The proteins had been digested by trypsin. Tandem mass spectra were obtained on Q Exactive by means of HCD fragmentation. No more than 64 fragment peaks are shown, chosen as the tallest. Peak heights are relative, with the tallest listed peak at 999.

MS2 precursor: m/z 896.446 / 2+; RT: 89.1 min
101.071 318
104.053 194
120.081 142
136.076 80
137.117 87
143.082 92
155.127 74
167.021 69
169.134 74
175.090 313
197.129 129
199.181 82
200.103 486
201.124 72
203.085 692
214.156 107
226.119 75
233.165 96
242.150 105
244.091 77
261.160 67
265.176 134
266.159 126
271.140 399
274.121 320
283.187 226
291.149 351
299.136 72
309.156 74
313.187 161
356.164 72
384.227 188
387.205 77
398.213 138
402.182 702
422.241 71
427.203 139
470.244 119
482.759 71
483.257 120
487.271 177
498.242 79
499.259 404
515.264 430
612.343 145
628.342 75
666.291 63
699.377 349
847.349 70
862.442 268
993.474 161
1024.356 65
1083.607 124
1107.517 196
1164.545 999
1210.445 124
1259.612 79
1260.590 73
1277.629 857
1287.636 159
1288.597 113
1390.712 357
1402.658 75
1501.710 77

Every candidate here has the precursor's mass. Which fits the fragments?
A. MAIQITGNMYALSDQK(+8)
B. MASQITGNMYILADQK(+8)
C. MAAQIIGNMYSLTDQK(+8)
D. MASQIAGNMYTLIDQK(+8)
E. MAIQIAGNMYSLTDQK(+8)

Result: C, MAAQIIGNMYSLTDQK(+8).

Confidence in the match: 0.99
Peak identities:
  101.07 imm(Q)
  104.05 imm(M)
  136.08 imm(Y)
  137.12 y1-H2O
  143.08 internal AA
  155.13 y1
  175.09 a2
  200.10 internal AQ
  201.12 internal SL
  203.09 b2
  214.16 internal QI-CO
  242.15 internal QI
  244.09 internal DQ
  265.18 y2-H2O
  266.16 y2-NH3
  271.14 internal AAQ
  274.12 b3
  283.19 y2
  313.19 internal AQI
  384.23 internal AAQI
  398.21 y3
  402.18 b4
  487.27 a5
  498.24 b5-NH3
  499.26 y4
  515.26 b5
  612.34 y5
  628.34 b6
  699.38 y6
  862.44 y7
  993.47 y8
  1107.52 y9
  1164.55 y10
  1259.61 y11-H2O
  1260.59 y11-NH3
  1277.63 y11
  1390.71 y12